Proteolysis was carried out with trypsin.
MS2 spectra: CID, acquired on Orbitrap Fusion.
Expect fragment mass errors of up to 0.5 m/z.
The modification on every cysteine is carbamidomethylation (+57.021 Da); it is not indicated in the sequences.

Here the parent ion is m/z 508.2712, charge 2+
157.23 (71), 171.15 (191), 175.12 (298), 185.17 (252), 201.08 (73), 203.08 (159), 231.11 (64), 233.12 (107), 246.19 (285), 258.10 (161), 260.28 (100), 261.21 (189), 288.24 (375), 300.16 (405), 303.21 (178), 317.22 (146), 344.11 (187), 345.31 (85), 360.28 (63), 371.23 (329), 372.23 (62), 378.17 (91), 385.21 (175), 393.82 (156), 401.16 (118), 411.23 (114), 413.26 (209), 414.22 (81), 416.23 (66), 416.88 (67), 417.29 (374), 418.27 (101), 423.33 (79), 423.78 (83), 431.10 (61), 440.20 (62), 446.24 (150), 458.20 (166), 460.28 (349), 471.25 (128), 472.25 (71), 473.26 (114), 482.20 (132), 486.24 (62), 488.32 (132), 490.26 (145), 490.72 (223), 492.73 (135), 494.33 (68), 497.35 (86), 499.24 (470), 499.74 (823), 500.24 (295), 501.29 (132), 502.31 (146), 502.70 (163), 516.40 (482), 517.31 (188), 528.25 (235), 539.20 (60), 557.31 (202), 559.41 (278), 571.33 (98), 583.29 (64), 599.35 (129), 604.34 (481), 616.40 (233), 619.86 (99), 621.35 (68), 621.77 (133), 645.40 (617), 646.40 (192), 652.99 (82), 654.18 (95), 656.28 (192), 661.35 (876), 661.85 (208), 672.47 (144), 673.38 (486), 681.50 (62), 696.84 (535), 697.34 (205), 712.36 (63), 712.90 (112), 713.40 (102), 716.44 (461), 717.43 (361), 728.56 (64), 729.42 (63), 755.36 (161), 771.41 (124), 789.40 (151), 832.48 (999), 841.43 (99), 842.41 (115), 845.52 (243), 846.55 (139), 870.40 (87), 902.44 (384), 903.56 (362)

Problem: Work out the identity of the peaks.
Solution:
- 175.12: y1
- 288.24: y2
- 417.29: y3
- 516.40: y4
- 645.40: y5
- 716.44: y6
- 845.52: y7
- 423.33: y7^2
- 902.44: y8
- 171.15: b2
- 300.16: b3
- 371.23: b4
- 599.35: b6
- 841.43: b8
- 157.23: y1-H2O
- 499.24: parent-H2O^2
- 372.23: b4 iso1
- 418.27: y3 iso1
- 517.31: y4 iso1
- 646.40: y5 iso1
- 846.55: y7 iso1

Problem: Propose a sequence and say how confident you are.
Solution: IGEAEVELR
Confidence in the match: secure

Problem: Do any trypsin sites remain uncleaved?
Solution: Missed cleavages: none.

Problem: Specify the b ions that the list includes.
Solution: b2, b3, b4, b6 and b8.

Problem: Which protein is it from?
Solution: t-SNARE coiled-coil homology domain-containing protein (AB1Y20_010987, A0AB34IN70), residues 275 to 283.